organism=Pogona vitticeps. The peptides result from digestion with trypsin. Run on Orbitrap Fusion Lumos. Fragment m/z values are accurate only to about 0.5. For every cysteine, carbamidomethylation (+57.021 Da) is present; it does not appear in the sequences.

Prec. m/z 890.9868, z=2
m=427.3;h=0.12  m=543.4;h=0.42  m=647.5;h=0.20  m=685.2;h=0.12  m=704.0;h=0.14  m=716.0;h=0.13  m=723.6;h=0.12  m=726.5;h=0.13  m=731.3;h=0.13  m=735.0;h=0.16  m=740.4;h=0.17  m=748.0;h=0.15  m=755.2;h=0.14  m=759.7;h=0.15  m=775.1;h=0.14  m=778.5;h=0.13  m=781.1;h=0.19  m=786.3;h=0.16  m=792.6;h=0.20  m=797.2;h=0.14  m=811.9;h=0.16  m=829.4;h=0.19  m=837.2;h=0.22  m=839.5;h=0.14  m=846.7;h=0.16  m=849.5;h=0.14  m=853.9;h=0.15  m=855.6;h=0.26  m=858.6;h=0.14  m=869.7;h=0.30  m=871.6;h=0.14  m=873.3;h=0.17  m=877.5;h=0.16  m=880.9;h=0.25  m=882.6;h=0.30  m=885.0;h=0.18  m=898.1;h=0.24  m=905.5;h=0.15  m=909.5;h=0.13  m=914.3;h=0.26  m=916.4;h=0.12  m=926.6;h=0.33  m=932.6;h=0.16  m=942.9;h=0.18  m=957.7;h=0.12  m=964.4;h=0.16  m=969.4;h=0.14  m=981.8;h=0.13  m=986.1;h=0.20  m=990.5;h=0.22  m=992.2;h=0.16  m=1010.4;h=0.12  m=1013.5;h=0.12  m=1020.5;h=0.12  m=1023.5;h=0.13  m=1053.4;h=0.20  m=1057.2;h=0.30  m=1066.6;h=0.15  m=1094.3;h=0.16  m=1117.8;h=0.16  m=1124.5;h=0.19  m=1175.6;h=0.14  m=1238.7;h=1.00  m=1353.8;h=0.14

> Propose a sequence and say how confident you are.
AVTRDPSQPAAQALLSR (0.99)

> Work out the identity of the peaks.
829.4 -> y(8)+, 926.6 -> y(9)+, 1238.7 -> y(12)+, 1353.8 -> y(13)+, 543.4 -> b(5)+, 1023.5 -> b(10)+, 740.4 -> y(7)-H2O+, 855.6 -> b(8)+ or y(16)++

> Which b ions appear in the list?
b5 and b10.

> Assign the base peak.
That peak, m/z 1238.7, is y(12)+: the last 12 residues (PSQPAAQALLSR), charge 1+.

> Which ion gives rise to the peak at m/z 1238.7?
m/z 1238.7 = y(12)+; the last 12 residues (PSQPAAQALLSR), charge 1+.